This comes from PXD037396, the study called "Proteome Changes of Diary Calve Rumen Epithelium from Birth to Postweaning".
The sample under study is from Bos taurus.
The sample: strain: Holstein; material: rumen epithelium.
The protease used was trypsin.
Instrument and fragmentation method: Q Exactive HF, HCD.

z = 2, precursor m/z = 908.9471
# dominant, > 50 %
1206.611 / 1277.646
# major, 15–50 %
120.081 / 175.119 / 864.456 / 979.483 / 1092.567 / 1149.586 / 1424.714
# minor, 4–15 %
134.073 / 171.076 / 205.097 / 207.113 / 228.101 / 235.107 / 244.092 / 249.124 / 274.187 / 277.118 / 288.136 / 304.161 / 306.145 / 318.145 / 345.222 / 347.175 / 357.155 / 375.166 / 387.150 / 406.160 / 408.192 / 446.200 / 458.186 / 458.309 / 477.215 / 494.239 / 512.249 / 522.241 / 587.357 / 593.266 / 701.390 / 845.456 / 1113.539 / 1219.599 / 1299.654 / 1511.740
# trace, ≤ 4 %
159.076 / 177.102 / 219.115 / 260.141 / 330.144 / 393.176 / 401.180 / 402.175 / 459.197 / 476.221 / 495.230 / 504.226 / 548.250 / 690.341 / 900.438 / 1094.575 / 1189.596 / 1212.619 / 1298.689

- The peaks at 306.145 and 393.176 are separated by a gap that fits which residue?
  The interval measures 87.031 and matches serine (S), residue mass 87.032.

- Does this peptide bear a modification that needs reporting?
  No, none.

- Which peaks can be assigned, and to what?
  175.119 [y1], 274.187 [y2], 345.222 [y3], 458.309 [y4], 701.390 [y6], 864.456 [y7], 979.483 [y8], 1092.567 [y9], 1149.586 [y10], 1206.611 [y11], 1277.646 [y12], 1424.714 [y13], 1511.740 [y14], 205.097 [b2], 306.145 [b3], 393.176 [b4], 288.136 [b3-18], 375.166 [b4-18], 593.266 [b6-18], 177.102 [a2], 900.438 [p-17(2+)], 159.076 [int GT], 207.113 [int SF-28], 235.107 [int SF], 244.092 [int NE], 120.081 [immonium F]

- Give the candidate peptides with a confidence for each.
  FGTSFAGGLDYNELAVR
P(correct): 99%

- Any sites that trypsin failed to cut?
  The peptide contains none.